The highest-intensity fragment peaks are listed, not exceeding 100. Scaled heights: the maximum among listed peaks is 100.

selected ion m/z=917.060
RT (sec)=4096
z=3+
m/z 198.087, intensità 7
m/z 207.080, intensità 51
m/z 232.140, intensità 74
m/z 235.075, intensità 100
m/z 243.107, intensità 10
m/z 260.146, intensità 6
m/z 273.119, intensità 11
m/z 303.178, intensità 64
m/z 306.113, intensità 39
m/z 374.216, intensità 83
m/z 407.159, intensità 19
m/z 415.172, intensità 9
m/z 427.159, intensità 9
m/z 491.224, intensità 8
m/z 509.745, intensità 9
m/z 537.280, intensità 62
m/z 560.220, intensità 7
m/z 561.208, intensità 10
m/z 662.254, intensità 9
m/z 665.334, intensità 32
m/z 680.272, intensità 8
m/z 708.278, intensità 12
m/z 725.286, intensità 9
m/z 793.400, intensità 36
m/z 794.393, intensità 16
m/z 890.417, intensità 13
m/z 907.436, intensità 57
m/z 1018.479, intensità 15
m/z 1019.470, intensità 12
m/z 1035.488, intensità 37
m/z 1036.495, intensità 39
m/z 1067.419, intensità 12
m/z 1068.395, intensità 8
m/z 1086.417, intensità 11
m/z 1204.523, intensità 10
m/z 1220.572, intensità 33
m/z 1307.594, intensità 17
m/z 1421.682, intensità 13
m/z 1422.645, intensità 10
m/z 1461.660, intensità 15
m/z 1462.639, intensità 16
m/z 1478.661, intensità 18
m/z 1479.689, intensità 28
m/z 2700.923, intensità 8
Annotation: 232.14 [y2]; 303.18 [y3]; 374.22 [y4]; 537.28 [y5]; 665.33 [y6]; 793.40 [y7]; 907.44 [y8]; 1035.49 [y9]; 1220.57 [y11]; 1307.59 [y12]; 1478.66 [y14]; 235.08 [b2]; 306.11 [b3]; 407.16 [b4]; 725.29 [b7]; 890.42 [y8-NH3]; 1018.48 [y9-NH3]; 509.75 [y9-NH3++]; 1461.66 [y14-NH3]; 560.22 [b6-H2O]; 561.21 [b6-NH3]; 708.28 [b7-NH3]; 1067.42 [b11-H2O]; 1068.40 [b11-NH3]; 207.08 [a2]; 243.11 [QN internal]; 273.12 [TGN internal]; 491.22 [QQYA internal]; 1036.50 [y9 isotope]
Candidates:
#1 M(diox)AATGNFGSDTWGNSGQQNQQYAAGR [90%]
Modified residues: dioxidation on M1 | Elemental formula: C112H165N37O43S | Monoisotopic mass: 2748.1583 Da | Share of listed intensity explained: 84% | Bonds covered: 15 of 25 | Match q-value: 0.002 | Protein: Uncharacterized protein (RvY_15624-1, A0A1D1VWR4) | Protein positions: 39-64 | Observed mass: 2748.158 Da | Residues whose order the peaks leave open: M1-A2, G5-F7, G8-W12, G13-N14, G16-Q17, G25-R26

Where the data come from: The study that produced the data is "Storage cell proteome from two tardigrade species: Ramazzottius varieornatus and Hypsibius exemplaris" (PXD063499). Species in the dataset: Ramazzottius varieornatus and Hypsibius exemplaris. Sample conditions: material: storage cells; treatment: starved 48 h. For digestion, trypsin was used. Fragmentation by HCD; spectra measured on Orbitrap Exploris 480.